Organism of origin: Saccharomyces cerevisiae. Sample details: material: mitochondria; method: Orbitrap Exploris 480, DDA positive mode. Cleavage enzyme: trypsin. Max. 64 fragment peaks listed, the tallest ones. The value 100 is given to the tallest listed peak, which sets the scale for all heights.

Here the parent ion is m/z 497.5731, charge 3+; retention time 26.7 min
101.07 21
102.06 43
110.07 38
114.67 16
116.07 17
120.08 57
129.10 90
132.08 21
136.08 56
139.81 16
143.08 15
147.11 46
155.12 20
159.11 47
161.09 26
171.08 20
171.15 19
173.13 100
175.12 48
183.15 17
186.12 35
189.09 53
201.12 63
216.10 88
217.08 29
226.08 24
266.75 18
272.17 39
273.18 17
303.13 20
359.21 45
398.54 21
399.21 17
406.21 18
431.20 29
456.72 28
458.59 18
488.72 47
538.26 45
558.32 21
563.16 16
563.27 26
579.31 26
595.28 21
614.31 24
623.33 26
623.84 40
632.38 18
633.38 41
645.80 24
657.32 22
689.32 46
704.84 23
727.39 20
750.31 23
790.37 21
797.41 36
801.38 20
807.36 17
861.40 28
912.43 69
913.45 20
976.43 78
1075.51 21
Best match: LSTNVDAFM[Oxidation]HSPR
Confidence in the match: 99%
Molecular formula: C63H99N19O21S
Theoretical neutral mass: 1489.6984 Da
Precursor mass error: -0.6 ppm
Explained intensity: 43%
Cleavages seen: 10 of 12
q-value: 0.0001
Neutral mass: 1489.697 Da
Ion assignments:
101.07 21 unknown
102.06 43 unknown
110.07 38 imm. H
114.67 16 unknown
116.07 17 unknown
120.08 57 imm. F
129.10 90 unknown
132.08 21 unknown
136.08 56 unknown
139.81 16 unknown
143.08 15 unknown
147.11 46 unknown
155.12 20 unknown
159.11 47 unknown
161.09 26 unknown
171.08 20 unknown
171.15 19 unknown
173.13 100 a2
175.12 48 y1
183.15 17 unknown
186.12 35 unknown
189.09 53 unknown
201.12 63 b2
216.10 88 unknown
217.08 29 unknown
226.08 24 unknown
266.75 18 unknown
272.17 39 y2
273.18 17 unknown
303.13 20 internal STN
359.21 45 y3
398.54 21 unknown
399.21 17 y7-CH4SO^2+
406.21 18 unknown
431.20 29 y7^2+
456.72 28 unknown
458.59 18 unknown
488.72 47 y8^2+
538.26 45 y9^2+
558.32 21 unknown
563.16 16 unknown
563.27 26 unknown
579.31 26 y5-CH4SO
595.28 21 y10^2+
614.31 24 unknown
623.33 26 unknown
623.84 40 unknown
632.38 18 unknown
633.38 41 unknown
645.80 24 y11^2+
657.32 22 unknown
689.32 46 y12^2+
704.84 23 unknown
727.39 20 unknown
750.31 23 unknown
790.37 21 y6
797.41 36 y7-CH4SO
801.38 20 unknown
807.36 17 unknown
861.40 28 y7
912.43 69 y8-CH4SO
913.45 20 unknown
976.43 78 y8
1075.51 21 y9